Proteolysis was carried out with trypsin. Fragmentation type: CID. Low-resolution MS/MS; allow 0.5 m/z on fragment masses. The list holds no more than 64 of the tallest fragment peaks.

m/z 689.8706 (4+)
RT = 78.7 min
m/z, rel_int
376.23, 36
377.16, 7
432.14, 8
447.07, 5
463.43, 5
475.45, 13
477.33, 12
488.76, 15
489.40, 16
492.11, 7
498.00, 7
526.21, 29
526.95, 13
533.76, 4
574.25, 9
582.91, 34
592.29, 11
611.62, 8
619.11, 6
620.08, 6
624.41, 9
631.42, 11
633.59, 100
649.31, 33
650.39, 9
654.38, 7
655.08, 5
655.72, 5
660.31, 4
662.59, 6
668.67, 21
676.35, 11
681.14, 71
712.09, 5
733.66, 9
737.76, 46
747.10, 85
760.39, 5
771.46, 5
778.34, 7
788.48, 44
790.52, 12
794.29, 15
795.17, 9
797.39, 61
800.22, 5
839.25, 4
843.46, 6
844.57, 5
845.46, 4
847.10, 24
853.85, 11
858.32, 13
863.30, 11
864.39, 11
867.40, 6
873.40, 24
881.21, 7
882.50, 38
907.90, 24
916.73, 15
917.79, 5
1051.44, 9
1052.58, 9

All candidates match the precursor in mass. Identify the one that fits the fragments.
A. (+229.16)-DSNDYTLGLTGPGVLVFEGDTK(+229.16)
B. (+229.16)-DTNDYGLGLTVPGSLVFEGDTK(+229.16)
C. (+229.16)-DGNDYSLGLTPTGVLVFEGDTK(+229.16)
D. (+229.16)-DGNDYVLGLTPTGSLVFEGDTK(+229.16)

Final answer: C, (+229.16)-DGNDYSLGLTPTGVLVFEGDTK(+229.16). b and y ion matches: 9 for A, 6 for B, 13 for C and 10 for D.

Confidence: 90%
Fragment annotation:
376.23  y1 +K(+229.16)
477.33  y2 +T
592.29  y3 +D
649.31  y4 +G
778.34  y5 +E
797.39  y13++
853.85  y14++ +L
794.29  b5
881.21  b6 +S
1051.44  b8 +LG
582.91  b9++ +L
916.73  b16++
574.25  y3-H2O
760.39  y5-H2O
863.30  b6-H2O
631.42  b4 or y4-H2O
377.16  y1 isotope
650.39  y4 isotope
795.17  b5 isotope